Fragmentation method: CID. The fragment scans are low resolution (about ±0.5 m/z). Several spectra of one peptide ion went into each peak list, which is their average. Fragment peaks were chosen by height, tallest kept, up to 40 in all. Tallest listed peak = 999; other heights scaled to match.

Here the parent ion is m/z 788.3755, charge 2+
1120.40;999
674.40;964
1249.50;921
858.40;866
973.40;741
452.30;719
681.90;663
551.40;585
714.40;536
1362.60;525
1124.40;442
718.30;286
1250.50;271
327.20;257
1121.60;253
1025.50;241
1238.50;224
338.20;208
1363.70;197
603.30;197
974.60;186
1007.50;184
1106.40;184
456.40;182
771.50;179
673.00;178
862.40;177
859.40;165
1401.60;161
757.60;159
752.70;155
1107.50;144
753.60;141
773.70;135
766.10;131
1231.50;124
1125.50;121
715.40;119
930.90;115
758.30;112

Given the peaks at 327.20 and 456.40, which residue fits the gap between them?
The residue matching the gap of 129.20 is glutamate (E), residue mass 129.04.

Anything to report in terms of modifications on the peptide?
No, none to report.

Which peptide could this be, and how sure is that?
NVIEFDGSYVNYR - secure, 99%

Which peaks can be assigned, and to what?
327.20 -> b3; 338.20 -> y2; 452.30 -> y3; 456.40 -> b4; 551.40 -> y4; 603.30 -> b5; 673.00 -> y11-H2O++; 681.90 -> y11++; 714.40 -> y5; 715.40 -> y5 13C; 718.30 -> b6; 758.30 -> b7-NH3; 858.40 -> y7; 859.40 -> y7 13C; 862.40 -> b8; 973.40 -> y8; 974.60 -> y8 13C; 1007.50 -> b9-H2O; 1025.50 -> b9; 1120.40 -> y9; 1121.60 -> y9 13C; 1124.40 -> b10; 1125.50 -> b10 13C; 1231.50 -> y10-H2O; 1238.50 -> b11; 1249.50 -> y10; 1250.50 -> y10 13C; 1362.60 -> y11; 1363.70 -> y11 13C; 1401.60 -> b12

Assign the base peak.
mz=1120.40; ion=y9; description=the last 9 residues (FDGSYVNYR), charge 1+

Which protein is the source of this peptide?
DNA-directed RNA polymerase II subunit rpb1 (rpb1, P36594), residues 1360 to 1372.